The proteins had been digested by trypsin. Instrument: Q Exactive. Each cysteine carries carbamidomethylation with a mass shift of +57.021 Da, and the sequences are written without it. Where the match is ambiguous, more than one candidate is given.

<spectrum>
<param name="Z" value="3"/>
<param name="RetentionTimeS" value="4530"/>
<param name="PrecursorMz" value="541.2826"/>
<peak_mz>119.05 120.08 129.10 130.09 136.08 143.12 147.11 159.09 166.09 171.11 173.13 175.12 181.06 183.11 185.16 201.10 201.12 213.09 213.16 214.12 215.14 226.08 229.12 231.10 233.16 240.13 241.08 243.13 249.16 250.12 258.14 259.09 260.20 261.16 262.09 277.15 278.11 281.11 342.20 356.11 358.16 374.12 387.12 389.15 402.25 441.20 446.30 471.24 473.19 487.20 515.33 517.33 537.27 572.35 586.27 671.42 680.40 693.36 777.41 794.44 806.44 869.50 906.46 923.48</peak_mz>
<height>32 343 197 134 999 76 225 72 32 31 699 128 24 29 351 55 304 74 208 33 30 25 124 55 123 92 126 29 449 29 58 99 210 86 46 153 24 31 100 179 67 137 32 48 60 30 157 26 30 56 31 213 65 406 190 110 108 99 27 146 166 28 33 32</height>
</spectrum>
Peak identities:
129.10: y1-H2O
130.09: y1-NH3
136.08: imm. Y
147.11: y1
185.16: a2
213.16: b2
215.14: y4-NH3++
240.13: ASV-H2O internal
258.14: ASV internal
260.20: y2
342.20: b3
356.11: EED-H2O internal
358.16: VEE internal
374.12: EED internal
446.30: y4
471.24: b4
473.19: VEED internal
487.20: EEDI internal
517.33: y5
586.27: b5
680.40: y6
777.41: y7-NH3
794.44: y7
906.46: y8-NH3
923.48: y8
Top hit: IVEEDIENYASVIK
Conf.: 99%
Alternatives: none
Modified residues: none | Explained intensity: 48% | Backbone bonds with an ion: 11 of 13 | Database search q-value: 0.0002 | Measured neutral mass: 1620.826 Da